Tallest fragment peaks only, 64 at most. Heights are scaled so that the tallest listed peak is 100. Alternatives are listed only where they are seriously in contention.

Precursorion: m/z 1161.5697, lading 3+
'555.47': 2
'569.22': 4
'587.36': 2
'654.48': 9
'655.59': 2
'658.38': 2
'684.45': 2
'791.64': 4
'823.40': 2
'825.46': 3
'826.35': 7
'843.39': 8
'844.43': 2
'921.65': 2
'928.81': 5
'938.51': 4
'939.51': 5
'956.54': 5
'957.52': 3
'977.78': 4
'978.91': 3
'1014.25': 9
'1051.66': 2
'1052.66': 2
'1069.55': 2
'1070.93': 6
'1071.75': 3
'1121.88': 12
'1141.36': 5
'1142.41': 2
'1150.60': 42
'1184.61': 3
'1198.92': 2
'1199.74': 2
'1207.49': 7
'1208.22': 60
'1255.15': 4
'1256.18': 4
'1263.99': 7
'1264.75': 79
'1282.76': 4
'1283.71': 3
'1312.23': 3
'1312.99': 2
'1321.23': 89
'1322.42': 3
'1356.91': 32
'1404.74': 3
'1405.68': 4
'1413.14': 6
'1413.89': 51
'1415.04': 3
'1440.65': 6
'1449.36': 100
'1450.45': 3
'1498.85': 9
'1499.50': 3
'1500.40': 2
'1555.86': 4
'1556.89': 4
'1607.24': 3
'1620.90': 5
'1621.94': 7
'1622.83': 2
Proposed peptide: AEATDVANAILDGTDAVMLSEESAMGEHPVLAVR
Confidence: probable
Alternatives: -
Intensity explained: 13%
Cleavages seen: 10 of 33
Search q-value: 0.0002
Neutral mass: 3481.687 Da
Stretches of unproven order: A1-T4, D5-V6, N8-A9, T14-E27, P29-R34
Fragment assignments: {"b6": 587.36, "y6": 654.48, "y6 M+1": 655.59, "b7": 658.38, "y7": 791.64, "b9-18": 825.46, "b9-17": 826.35, "b9": 843.39, "b9 M+1": 844.43, "b10-18": 938.51, "b10-17": 939.51, "b10": 956.54, "b10 M+1": 957.52, "b11-18": 1051.66, "b11-17": 1052.66, "b11": 1069.55, "y21(2+)": 1121.88, "b12": 1184.61, "y27(2+)": 1413.14, "y30(2+)": 1555.86}

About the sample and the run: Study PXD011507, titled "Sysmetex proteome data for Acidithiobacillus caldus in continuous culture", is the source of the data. Biological source: Acidithiobacillus caldus. Acetone-precipitated proteins dissolved in urea/thiourea, reduced with DTT, alkylated with iodoacetamide, digested with LysC then trypsin, desalted on STAGE tips; nano-LC with a 180 min gradient, Orbitrap MS/MS, positive mode, data-dependent acquisition. The sample: strain: DSM 8584; genome: GCF_000175575.2; setting: axenic continuous culture, 38 °C; medium: Mackintosh basal salt medium with 5 mM potassium tetrathionate, pH 2.0. Enzymatic digestion was performed using trypsin. Acquisition: CID on LTQ Orbitrap Elite. Fragment m/z values are accurate only to about 0.5.